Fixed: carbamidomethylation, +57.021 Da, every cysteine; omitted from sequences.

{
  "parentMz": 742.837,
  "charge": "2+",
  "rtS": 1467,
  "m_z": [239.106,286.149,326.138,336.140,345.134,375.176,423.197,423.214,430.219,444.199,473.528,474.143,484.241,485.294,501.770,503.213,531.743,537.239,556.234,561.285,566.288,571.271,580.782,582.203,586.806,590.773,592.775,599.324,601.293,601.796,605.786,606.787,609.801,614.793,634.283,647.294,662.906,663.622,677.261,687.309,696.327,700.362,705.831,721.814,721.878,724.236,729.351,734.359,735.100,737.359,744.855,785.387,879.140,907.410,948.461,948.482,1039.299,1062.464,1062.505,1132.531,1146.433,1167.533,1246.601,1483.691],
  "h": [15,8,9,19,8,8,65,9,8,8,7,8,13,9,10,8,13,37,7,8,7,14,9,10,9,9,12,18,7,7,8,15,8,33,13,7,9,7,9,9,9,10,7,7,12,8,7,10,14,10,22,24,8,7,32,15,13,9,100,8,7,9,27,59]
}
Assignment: ERVVDEGYNPSYG
Certainty: very high, 99%
PTMs: none; Explained intensity: 43%; Bonds covered: 7 of 12; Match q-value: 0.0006; Termini: one end was not made by the enzyme
Identified fragments: [(239.106, "y2"), (286.149, "b2"), (326.138, "y3"), (423.197, "y4"), (531.743, "b9^2+"), (537.239, "y5"), (571.271, "b10-H2O^2+"), (599.324, "b5"), (614.793, "b11-H2O^2+"), (696.327, "b12-H2O^2+"), (785.387, "b7"), (948.461, "b8"), (1062.505, "b9"), (1246.601, "b11")]

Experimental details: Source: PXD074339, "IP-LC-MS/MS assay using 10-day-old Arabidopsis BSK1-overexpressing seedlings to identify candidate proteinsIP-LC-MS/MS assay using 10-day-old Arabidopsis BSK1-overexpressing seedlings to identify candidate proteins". The sample was taken from Arabidopsis thaliana. The study seeks proteins that interact with the kinase BSK1 in Arabidopsis. Sample details: material: seedlings; time: 10 days; extract: anti-GFP immunoprecipitation. Proteins were proteolysed with trypsin. The spectra come from timsTOF Pro, and fragmentation was by CID.